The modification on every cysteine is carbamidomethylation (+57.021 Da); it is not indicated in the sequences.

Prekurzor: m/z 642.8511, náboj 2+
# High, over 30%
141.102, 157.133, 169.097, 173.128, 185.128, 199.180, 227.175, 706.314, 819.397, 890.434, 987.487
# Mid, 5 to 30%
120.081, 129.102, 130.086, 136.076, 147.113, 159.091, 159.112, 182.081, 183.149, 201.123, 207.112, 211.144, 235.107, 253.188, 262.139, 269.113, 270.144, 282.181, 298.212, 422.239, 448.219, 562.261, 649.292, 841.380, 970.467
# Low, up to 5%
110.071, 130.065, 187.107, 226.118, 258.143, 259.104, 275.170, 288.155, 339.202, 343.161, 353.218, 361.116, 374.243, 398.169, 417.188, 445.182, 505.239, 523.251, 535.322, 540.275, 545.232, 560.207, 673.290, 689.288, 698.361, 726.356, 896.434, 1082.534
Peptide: ALLPAIGSNWDK
Estimated confidence: firm
Runners-up: nothing close
Modified residues: none
Monoisotopic mass: 1283.6874 Da
Error: +0.2 ppm
Intensity explained: 72%
Backbone bonds with an ion: 10 of 11
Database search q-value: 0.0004
Neutral mass: 1283.688 Da
Ion assignments:
mz,ion
185.128,b2
157.133,a2
987.487,y9
169.097,internal PA
706.314,y6
819.397,y7
141.102,internal PA-CO
199.180,internal LL-CO
227.175,internal LL
890.434,y8
282.181,internal LPA
147.113,y1
262.139,y2
448.219,y3
129.102,y1-H2O
562.261,y4
649.292,y5
130.086,y1-NH3
159.091,imm. W
970.467,y9-NH3
298.212,b3
211.144,internal LP
183.149,internal LP-CO
540.275,internal PAIGSN
258.143,internal IGS
259.104,internal GSN
445.182,internal GSNW
339.202,internal PAIG
689.288,y6-NH3
545.232,y4-NH3

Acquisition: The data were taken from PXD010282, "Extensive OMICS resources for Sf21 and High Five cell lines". Organisms in this study: Spodoptera frugiperda and Trichoplusia ni. Conditions of this sample: strain: Sf21; material: cells; extract: tryptic peptides, high pH reversed-phase prefractionated; method: MaxQuant Andromeda peak list, HCD FTMS. Enzyme used for proteolysis: trypsin. The peak lists were processed by MaxQuant, which moves fragments of known charge to their 1+ m/z.